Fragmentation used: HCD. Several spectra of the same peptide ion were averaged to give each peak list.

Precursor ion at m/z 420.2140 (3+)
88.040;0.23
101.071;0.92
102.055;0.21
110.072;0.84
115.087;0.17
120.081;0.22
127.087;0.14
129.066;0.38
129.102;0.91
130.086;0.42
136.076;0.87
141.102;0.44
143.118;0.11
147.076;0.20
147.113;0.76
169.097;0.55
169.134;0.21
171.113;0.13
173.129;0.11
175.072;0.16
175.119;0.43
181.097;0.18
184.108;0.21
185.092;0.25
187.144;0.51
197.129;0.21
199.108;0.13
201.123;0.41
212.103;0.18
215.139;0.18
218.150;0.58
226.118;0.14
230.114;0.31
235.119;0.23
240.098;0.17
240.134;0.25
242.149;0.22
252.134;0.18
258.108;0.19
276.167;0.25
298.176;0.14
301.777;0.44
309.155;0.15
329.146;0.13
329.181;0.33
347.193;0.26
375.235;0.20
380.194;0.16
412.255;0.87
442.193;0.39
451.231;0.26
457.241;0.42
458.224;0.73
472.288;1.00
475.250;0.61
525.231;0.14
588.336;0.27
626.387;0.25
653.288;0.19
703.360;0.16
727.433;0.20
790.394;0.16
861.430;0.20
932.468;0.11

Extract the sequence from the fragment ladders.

Precursor: m/z 420.2140; charge: 3+; neutral mass: 1257.620 Da.

We read the y series from the C-terminus, starting from water plus a proton (19.018):
y1 147.113: +128.095 = K
y2 218.150: +71.037 = A
y3 347.193: +129.043 = E
y4 475.250: +128.057 = Q
y5 588.336: +113.086 = L/I
y6 703.360: +115.024 = D
y7 790.394: +87.034 = S
y8 861.430: +71.036 = A
y9 932.468: +71.038 = A
End of the y ladder to MH+: 326.16 = a stretch of undetermined residues

b series | from N-terminus | start H+ (1.007):
b? 129.066: +128.059 = maybe Q, or A + G; order not shown
b? 230.114: +101.048 = T

Between the cleavages of b 230.114 and y 932.468, by the precursor mass: 97.05 = P

Sequence with mass gaps: {128.059}TPAASDLQEAK. Each L may be isoleucine.

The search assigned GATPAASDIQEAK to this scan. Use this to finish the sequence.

The gap of 128.059 is GA, calculated 128.059.
The whole peptide comes to 1257.620 Da, against 1257.620 measured.

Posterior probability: 99%
Annotation: 88.040 D immonium, 101.071 a2, 102.055 E immonium, 129.066 b2, 129.102 y1-H2O, 130.086 y1-NH3, 147.113 y1, 201.123 y2-NH3, 212.103 b3-H2O, 218.150 y2, 230.114 b3, 240.134 internal PAA, 309.155 b4-H2O, 329.146 internal QEA, 329.181 y3-H2O, 347.193 y3, 380.194 b5-H2O, 442.193 internal PAASD, 451.231 b6-H2O, 457.241 y4-H2O, 458.224 y4-NH3, 475.250 y4, 588.336 y5, 653.288 b8-H2O, 703.360 y6, 790.394 y7, 861.430 y8, 932.468 y9